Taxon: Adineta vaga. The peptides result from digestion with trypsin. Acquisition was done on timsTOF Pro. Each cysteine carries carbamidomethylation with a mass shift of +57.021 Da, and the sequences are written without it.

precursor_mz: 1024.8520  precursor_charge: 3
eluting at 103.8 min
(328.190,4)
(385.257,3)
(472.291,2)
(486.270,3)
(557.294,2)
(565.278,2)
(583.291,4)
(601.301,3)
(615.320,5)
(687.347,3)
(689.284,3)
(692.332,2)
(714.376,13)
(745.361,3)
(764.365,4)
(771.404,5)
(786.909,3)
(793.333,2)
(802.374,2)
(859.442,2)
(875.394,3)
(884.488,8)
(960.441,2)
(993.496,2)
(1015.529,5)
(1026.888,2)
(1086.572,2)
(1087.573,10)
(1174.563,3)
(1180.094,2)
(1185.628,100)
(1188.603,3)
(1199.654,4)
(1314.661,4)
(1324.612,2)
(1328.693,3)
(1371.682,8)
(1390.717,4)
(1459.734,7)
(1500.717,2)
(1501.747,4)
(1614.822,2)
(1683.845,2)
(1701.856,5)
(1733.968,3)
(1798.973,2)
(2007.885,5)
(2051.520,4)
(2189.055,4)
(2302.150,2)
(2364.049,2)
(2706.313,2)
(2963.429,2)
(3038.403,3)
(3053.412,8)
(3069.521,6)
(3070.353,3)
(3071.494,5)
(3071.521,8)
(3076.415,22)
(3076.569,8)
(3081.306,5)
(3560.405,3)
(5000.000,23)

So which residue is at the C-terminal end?
That is arginine (R).

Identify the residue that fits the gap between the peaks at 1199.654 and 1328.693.
The gap is 129.039, which matches glutamate (E), residue mass 129.043.

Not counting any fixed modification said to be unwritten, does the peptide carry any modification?
No reportable modification.

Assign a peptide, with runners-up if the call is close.
- VDIWSLGIMAIEMIEGEPPYLNESPLR - almost certain, 99%

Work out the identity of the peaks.
328.190 b3 | 385.257 y3 | 472.291 y4 | 583.291 b5-H2O | 601.301 b5 | 714.376 b6 | 771.404 b7 | 884.488 b8 | 1015.529 b9 | 1086.572 b10 | 1180.094 y21(2+) | 1185.628 y10 | 1199.654 b11 | 1314.661 y11 | 1328.693 b12 | 1371.682 y12 | 1459.734 b13 | 1500.717 y13 | 1683.845 b15-H2O | 1701.856 b15 | 2189.055 y19 | 2302.150 y20

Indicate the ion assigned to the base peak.
m/z 1185.628 is y10: the last 10 residues (PPYLNESPLR), charge 1+.

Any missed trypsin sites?
It has none.